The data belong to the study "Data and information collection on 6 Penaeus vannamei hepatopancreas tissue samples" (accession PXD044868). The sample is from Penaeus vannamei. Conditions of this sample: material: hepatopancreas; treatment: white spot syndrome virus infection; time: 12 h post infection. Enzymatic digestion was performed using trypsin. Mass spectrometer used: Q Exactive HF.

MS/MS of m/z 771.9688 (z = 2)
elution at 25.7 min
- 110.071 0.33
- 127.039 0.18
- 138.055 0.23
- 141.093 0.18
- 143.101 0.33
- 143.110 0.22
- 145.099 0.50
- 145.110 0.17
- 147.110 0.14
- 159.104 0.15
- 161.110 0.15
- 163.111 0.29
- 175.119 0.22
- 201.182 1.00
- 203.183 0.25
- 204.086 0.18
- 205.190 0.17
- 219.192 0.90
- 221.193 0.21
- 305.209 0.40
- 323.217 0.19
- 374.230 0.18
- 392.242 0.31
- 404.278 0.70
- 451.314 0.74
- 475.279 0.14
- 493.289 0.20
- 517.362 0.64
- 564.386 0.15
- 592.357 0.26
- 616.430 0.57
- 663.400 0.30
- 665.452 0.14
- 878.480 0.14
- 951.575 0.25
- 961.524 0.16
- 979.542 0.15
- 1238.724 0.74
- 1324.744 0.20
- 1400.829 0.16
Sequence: (+304.21)-STVASQTIK(+304.21)
Conf.: 99%
Alternatives: none close
Calculated mass: 1541.9238 Da
Mass error: -0.5 ppm
Matched intensity: 26%
Bond coverage: 7 of 8
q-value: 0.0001
From protein: Basement membrane-specific heparan sulfate proteoglycan core protein (C7M84_024880, A0A3R7MHL2)
Precursor neutral mass: 1541.923 Da
Interpreted peaks: 451.314 y1; 665.452 y3; 951.575 y6; 392.242 b1; 493.289 b2; 592.357 b3; 663.400 b4; 878.480 b6; 979.542 b7; 475.279 b2-H2O; 961.524 b7-H2O; 305.209 cleaved tag